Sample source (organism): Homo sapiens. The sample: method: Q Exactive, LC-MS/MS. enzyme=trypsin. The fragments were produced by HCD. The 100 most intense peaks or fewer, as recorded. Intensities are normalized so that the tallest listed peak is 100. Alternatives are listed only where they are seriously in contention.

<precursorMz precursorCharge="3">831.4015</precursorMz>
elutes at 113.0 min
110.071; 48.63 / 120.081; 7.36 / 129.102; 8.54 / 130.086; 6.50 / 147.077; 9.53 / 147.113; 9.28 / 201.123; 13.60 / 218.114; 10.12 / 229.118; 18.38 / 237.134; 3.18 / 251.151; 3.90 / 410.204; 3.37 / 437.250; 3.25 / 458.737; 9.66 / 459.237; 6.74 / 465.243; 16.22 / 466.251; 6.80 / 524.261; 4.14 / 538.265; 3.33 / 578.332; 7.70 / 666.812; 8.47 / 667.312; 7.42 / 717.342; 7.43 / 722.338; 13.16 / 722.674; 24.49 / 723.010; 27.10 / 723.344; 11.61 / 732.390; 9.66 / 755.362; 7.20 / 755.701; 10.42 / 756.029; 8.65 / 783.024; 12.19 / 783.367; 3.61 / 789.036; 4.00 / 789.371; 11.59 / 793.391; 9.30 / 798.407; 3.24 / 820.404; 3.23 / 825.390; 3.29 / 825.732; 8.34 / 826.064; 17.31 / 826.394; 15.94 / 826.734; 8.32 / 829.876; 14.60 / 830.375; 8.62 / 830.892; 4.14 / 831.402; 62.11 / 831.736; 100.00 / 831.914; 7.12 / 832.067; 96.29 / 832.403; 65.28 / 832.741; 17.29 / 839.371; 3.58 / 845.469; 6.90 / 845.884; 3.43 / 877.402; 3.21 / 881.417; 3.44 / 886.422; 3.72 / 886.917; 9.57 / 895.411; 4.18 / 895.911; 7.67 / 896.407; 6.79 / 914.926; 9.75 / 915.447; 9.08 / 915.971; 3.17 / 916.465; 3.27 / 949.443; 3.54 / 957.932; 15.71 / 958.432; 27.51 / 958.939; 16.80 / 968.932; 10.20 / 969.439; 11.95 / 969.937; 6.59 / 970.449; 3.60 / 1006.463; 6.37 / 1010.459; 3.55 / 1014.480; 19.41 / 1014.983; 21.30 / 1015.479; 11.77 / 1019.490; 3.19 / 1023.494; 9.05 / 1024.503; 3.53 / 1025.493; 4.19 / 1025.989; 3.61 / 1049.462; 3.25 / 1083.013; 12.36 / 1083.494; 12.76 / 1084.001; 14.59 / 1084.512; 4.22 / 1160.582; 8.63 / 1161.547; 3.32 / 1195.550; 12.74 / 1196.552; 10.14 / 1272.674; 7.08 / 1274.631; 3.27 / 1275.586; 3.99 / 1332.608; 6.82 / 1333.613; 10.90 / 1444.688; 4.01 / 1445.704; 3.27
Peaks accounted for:
* 147.11 = y1 +K
* 1023.49 = y8
* 1195.55 = y10 +GD
* 1332.61 = y11 +H
* 666.81 = y11 2+
* 845.88 = y14 2+ +NML
* 957.93 = y16 2+ +SH
* 1014.48 = y17 2+ +L
* 1083.01 = y18 2+ +H
* 722.34 = y18 3+
* 229.12 = b2 +DL
* 465.24 = b4 +VH
* 578.33 = b5 +L
* 458.74 = b8 2+ +SHN
* 524.26 = b9 2+ +M
* 1160.58 = b10 +L
* 949.44 = b17 2+
* 129.10 = y1-H2O
* 130.09 = y1-NH3
* 1006.46 = y8-NH3
* 755.36 = b14-NH3 2+
* 201.12 = a2
* 437.25 = a4
* 825.39 = prec-H2O 3+
* 825.73 = prec-NH3 3+
* 831.40 = prec 3+
* 237.13 = int VH
* 251.15 = int HL
* 110.07 = immonium H
* 120.08 = immonium F
* 459.24 = b8 2+ isotope
* 466.25 = b4 isotope
* 667.31 = y11 2+ isotope
* 722.67 = y18 3+ isotope
* 723.01 = y18 3+ 2nd isotope
* 723.34 = y18 3+ 3rd isotope
* 826.06 = prec-NH3 3+ isotope
* 826.39 = prec-NH3 3+ 2nd isotope
* 826.73 = prec-NH3 3+ 3rd isotope
* 831.74 = prec 3+ isotope
* 832.07 = prec 3+ 2nd isotope
* 832.40 = prec 3+ 3rd isotope
* 958.43 = y16 2+ isotope
* 958.94 = y16 2+ 2nd isotope
* 1014.98 = y17 2+ isotope
* 1015.48 = y17 2+ 2nd isotope
* 1024.50 = y8 isotope
* 1196.55 = y10 isotope
* 1333.61 = y11 isotope
Candidate: DLVHLSHNMLHGDGTNRWFDK
Reliability: 0.99
Modifications: none; Chemical formula: C109H162N34O32S; Mass error: +0.5 ppm; Intensity explained: 71%; Species: Homo sapiens; Measured neutral mass: 2491.183 Da; Order not fixed by the main ion series: D1-L2, S6-H7, G12-D13, G14-R17, W18-D20